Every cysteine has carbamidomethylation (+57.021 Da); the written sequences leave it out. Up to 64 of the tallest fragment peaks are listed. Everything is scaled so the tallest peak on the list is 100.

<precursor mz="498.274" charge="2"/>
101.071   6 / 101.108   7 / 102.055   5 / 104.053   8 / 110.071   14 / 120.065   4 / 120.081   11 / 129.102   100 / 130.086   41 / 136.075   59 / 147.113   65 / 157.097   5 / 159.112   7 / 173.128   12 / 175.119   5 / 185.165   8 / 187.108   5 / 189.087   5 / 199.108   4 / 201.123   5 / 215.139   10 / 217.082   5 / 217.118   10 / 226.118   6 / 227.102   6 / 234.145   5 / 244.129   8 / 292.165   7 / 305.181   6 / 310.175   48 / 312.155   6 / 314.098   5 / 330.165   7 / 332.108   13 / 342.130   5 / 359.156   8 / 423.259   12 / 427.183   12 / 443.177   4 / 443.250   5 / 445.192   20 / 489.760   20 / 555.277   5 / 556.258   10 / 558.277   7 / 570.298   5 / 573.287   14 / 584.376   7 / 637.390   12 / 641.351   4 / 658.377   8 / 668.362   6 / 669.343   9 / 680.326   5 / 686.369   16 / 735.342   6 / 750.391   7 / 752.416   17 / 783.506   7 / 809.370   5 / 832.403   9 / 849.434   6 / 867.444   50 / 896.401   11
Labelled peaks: 129.102 (y1-H2O), 147.113 (y1), 136.075 (imm(Y)), 867.444 (y7), 310.175 (y2), 130.086 (y1-NH3), 489.760 (precursor-NH3++), 445.192 (int. DDTL), 752.416 (y6), 686.369 (b6), 573.287 (b5), 332.108 (int. DDT), 637.390 (y5), 423.259 (y3), 556.258 (b5-NH3), 215.139 (int. TL), 832.403 (b7-NH3), 669.343 (b6-NH3), 244.129 (b2), 359.156 (b3), 658.377 (a6), 330.165 (int. DTL), 101.108 (a1), 292.165 (y2-H2O), 312.155 (int. DTL-H2O), 226.118 (b2-H2O), 227.102 (b2-NH3), 668.362 (b6-H2O), 849.434 (b7), 555.277 (b5-H2O), 314.098 (int. DDT-H2O), 443.250 (int. DTLL), 217.082 (int. DT), 189.087 (int. DT-CO), 342.130 (b3-NH3), 443.177 (b4-NH3)
Sequence: KDDTLLYK - 99%
Mods: none | Elemental formula: C45H74N10O15 | Calculated monoisotopic mass: 994.5335 Da | Stretches of unproven order: T4-L5

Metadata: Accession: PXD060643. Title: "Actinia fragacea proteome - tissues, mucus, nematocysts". The sample was prepared from Actinia fragacea. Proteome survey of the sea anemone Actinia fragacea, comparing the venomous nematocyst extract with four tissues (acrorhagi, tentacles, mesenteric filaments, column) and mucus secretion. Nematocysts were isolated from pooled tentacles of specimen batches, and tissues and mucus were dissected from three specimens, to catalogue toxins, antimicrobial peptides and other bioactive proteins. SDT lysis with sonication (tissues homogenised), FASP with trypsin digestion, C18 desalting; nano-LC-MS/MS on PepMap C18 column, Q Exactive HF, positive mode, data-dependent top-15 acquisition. Sample conditions: extract: SDT buffer protein extract, trypsin digest. Protease used: trypsin. The experiment used Q Exactive HF as its mass spectrometer.